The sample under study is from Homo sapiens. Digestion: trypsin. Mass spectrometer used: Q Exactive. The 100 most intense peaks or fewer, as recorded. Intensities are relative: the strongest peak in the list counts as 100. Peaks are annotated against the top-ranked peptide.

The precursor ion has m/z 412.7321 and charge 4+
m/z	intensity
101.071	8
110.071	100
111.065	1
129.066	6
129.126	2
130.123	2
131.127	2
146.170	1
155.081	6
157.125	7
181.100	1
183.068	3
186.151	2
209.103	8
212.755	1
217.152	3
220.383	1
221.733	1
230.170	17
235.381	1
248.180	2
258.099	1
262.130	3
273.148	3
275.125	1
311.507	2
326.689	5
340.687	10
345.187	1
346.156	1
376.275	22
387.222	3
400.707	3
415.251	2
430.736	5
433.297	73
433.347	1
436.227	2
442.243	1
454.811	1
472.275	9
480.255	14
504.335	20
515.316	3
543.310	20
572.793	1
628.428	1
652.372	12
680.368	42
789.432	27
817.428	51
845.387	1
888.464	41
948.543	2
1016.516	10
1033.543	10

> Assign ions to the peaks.
y1: 376.275
y2: 433.297
y2^2: 217.152
y3: 504.335
b2: 415.251
b3: 472.275
b4: 543.310
b5: 680.368
b5^2: 340.687
b6: 817.428
b6^3: 273.148
b7: 888.464
b8^2: 480.255
b9: 1016.516
b10^2: 572.793
b6-NH3^2: 400.707
b7-NH3^2: 436.227
a4: 515.316
a5: 652.372
a6: 789.432
internal-GA: 129.066
internal-AH: 209.103
internal-HH: 275.125
immonium Q: 101.071
immonium H: 110.071
cleaved tag: 230.170
tag reporter: 129.126

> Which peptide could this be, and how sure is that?
(tmt)-GQGAHHAAGQAGK(tmt)
Estimated confidence: very strong, 99%
Runners-up: nothing close